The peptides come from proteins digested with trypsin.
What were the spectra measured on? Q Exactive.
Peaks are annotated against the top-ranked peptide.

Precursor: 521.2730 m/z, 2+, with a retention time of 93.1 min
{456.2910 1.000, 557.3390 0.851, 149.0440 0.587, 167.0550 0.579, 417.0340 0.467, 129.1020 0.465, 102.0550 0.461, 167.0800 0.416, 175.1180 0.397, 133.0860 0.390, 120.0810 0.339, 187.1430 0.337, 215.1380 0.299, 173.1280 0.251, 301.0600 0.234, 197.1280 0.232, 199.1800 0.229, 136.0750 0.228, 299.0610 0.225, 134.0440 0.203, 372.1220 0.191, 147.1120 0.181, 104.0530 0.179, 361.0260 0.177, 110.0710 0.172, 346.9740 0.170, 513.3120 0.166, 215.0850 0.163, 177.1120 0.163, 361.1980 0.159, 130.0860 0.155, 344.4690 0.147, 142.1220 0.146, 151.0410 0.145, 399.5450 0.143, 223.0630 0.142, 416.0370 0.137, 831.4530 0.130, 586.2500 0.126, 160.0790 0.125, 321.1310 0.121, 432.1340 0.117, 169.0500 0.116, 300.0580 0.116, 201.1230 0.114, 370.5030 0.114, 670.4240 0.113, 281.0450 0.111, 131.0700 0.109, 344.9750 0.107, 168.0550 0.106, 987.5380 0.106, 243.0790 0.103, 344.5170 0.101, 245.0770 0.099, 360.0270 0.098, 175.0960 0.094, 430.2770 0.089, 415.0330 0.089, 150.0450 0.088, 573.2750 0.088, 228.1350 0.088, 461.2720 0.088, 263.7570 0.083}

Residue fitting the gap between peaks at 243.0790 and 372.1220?
For a gap of 129.0430, the match is glutamate (E), with residue mass 129.0426.

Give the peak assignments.
| m/z | ion |
|---|---|
| 175.1180 | y1 |
| 456.2910 | y4 |
| 557.3390 | y5 |
| 670.4240 | y6 |
| 243.0790 | b2 |
| 372.1220 | b3 |
| 586.2500 | b5 |
| 215.0850 | a2 |
| 102.0550 | imm E |
| 104.0530 | imm M |

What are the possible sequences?
(pyro)-QMEITPAIR - 99%

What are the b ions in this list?
b2, b3 and b5.

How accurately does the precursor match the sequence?
The m/z calculates to 521.2735, so the error is -1.0 ppm.

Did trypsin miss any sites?
No missed sites.